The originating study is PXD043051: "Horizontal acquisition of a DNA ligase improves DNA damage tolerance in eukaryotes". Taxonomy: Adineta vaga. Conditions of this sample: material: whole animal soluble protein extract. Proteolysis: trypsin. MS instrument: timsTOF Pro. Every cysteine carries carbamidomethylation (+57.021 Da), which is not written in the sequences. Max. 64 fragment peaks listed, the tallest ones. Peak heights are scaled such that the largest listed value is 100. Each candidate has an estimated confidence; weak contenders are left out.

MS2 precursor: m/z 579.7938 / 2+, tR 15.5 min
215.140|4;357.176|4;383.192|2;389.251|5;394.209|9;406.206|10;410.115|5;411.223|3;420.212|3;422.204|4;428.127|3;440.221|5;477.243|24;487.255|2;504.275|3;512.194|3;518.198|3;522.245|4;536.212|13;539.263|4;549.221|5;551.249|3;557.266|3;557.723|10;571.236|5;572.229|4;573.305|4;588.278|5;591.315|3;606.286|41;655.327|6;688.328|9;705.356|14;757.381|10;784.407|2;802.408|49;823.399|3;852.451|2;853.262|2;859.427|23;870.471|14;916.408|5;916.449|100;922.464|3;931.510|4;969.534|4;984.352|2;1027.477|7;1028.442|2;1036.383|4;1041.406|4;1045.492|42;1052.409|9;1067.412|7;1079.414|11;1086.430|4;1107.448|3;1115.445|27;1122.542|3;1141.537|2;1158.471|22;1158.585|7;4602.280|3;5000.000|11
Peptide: IEGGPVEASSGR - 0.99
PTMs: none; Chemical formula: C47H79N15O19; Bonds covered: 8 of 11; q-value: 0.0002; Neutral mass: 1157.573 Da
Fragment annotation:
215.140|4 a2;357.176|4 b4;383.192|2 int GPVE;389.251|5 ?;394.209|9 ?;406.206|10 y4;410.115|5 ?;411.223|3 ?;420.212|3 ?;422.204|4 ?;428.127|3 ?;440.221|5 ?;477.243|24 y5;487.255|2 ?;504.275|3 ?;512.194|3 ?;518.198|3 ?;522.245|4 ?;536.212|13 ?;539.263|4 ?;549.221|5 ?;551.249|3 ?;557.266|3 ?;557.723|10 ?;571.236|5 ?;572.229|4 ?;573.305|4 ?;588.278|5 y6-H2O;591.315|3 ?;606.286|41 y6;655.327|6 ?;688.328|9 y7-NH3;705.356|14 y7;757.381|10 ?;784.407|2 ?;802.408|49 y8;823.399|3 ?;852.451|2 ?;853.262|2 ?;859.427|23 y9;870.471|14 ?;916.408|5 ?;916.449|100 y10;922.464|3 ?;931.510|4 ?;969.534|4 ?;984.352|2 ?;1027.477|7 y11-H2O;1028.442|2 ?;1036.383|4 ?;1041.406|4 ?;1045.492|42 y11;1052.409|9 ?;1067.412|7 ?;1079.414|11 ?;1086.430|4 ?;1107.448|3 ?;1115.445|27 ?;1122.542|3 ?;1141.537|2 ?;1158.471|22 ?;1158.585|7 p;4602.280|3 ?;5000.000|11 ?